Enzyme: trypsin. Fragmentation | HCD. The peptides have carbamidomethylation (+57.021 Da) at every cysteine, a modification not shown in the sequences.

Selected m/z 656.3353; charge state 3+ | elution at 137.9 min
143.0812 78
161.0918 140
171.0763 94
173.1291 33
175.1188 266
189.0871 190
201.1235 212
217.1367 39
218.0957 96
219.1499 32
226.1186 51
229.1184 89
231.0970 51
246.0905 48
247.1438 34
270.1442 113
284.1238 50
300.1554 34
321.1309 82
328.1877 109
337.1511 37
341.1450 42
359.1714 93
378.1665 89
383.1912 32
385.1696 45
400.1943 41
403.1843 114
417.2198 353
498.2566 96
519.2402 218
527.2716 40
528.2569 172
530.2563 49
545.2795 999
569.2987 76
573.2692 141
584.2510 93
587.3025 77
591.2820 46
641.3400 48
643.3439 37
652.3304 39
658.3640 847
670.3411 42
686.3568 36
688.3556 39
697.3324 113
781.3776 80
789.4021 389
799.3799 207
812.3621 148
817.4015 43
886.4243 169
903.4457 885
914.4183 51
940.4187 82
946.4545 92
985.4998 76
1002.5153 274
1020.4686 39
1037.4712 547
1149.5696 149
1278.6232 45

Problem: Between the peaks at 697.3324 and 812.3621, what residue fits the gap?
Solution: The spacing of 115.0297 matches aspartate (D), whose residue mass is 115.0269.

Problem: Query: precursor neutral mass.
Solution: The neutral mass is 1965.984 Da, from (m/z − 1.00728) × 3.

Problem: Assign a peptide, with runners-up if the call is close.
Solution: EVGSFALLIPQDLYMDR (99%)

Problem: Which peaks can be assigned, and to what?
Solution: y1 (175.1188) | y4 (584.2510) | y5 (697.3324) | y6 (812.3621) | y7 (940.4187) | y8 (1037.4712) | y8++ (519.2402) | b2 (229.1184) | b6 (591.2820) | y13-NH3++ (789.4021) | b6-H2O (573.2692) | b7-H2O (686.3568) | a2 (201.1235) | internal PQD (341.1450)
Another precursor seems to contribute: STVDLATEFVNMIQNQR/3 at m/z 655.99, with b2 (189.0871) | b4 (403.1843) | y3 (417.2198) | y4 (545.2795) | b6 (587.3025) | y5 (658.3640) | b7 (688.3556) | y7 (903.4457) | y8 (1002.5153) | y10 (1278.6232)